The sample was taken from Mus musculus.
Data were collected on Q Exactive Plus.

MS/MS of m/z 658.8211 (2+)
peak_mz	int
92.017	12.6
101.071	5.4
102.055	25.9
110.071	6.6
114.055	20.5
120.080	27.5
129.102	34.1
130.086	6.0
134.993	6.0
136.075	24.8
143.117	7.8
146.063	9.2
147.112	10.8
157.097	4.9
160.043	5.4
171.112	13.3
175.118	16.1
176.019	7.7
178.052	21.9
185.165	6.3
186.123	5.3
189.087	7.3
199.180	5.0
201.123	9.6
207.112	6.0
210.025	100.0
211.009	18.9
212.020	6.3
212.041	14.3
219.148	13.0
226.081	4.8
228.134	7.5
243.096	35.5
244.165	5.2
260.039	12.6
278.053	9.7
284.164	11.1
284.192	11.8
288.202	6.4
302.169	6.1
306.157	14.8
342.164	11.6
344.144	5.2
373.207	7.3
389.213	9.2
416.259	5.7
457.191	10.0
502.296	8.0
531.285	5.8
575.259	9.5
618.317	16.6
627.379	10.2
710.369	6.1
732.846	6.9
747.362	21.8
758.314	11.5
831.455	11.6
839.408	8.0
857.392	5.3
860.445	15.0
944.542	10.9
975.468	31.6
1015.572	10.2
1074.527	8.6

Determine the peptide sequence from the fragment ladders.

At charge 2+, a precursor m/z of 658.8211 gives a neutral mass of 1315.628 Da.

y ladder (C-terminus first), start = water + proton (19.018):
y1 175.118: +156.100 = R
y2 288.202: +113.084 = L/I
y3 416.259: +128.057 = Q
y4 531.285: +115.026 = D
y5 618.317: +87.032 = S
y6 747.362: +129.045 = E
y7 860.445: +113.083 = L/I
y8 975.468: +115.023 = D
y9 1074.527: +99.059 = V
Last y -> MH+ (whole peptide): 242.11 = possibly E + L/I, or N + Q (order not shown)

b fragments, read from the N-terminus, starting with one proton (1.007):
b1 114.055: +113.048 = A with the terminal +42.01
b2 243.096: +129.041 = E
b3 342.164: +99.068 = V
b4 457.191: +115.027 = D

The peptide that matches is (+42.01)-AEVDLESDQIR, with a calculated mass of 1315.626 Da. Note that the steps do not separate L from I.

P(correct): 0.99
Annotated peaks: imm Q (101.07), imm E (102.06), b1 (114.06), y1 (175.12), b2 (243.10), y2 (288.20), b3 (342.16), internal EVD (344.14), y3 (416.26), b4 (457.19), y4 (531.29), y5 (618.32), y6 (747.36), y7 (860.45), y8 (975.47), y9 (1074.53)